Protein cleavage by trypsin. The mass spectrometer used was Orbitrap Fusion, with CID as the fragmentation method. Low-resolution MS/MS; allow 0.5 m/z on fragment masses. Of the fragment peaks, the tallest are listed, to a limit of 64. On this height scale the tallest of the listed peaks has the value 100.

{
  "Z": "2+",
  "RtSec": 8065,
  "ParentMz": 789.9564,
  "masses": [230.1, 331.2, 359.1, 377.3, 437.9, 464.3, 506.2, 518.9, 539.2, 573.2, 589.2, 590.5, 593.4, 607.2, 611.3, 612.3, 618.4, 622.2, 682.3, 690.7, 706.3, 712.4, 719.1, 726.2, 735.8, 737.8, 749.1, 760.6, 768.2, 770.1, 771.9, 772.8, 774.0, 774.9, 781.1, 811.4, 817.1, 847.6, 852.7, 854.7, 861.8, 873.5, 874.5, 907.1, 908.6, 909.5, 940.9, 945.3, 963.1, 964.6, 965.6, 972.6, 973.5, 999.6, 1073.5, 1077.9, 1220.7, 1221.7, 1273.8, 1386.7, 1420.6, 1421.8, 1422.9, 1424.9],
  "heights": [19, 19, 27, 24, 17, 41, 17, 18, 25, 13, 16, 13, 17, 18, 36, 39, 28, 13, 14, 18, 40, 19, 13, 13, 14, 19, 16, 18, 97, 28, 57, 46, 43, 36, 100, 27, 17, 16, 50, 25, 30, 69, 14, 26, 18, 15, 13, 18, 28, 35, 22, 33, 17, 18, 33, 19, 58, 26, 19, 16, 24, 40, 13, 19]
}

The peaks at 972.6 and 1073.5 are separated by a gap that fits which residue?
The separation is 100.9, consistent with threonine (T) at residue mass 101.0.

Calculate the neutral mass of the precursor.
1577.898 Da = 2 × (m/z − 1.00728).

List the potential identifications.
[+229.1629]-EFTVSGNILTIR, 99%

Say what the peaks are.
331.2 a1
359.1 b1
506.2 b2
589.2 b3-H2O
607.2 b3
611.3 y11++
706.3 b4
712.4 y6-NH3
781.1 parent-H2O++
873.5 y8
874.5 y8 M+1
964.6 b7
965.6 b7 M+1
972.6 y9
973.5 y9 M+1
1073.5 y10
1220.7 y11
1221.7 y11 M+1
1273.8 b10-H2O
1386.7 b11-H2O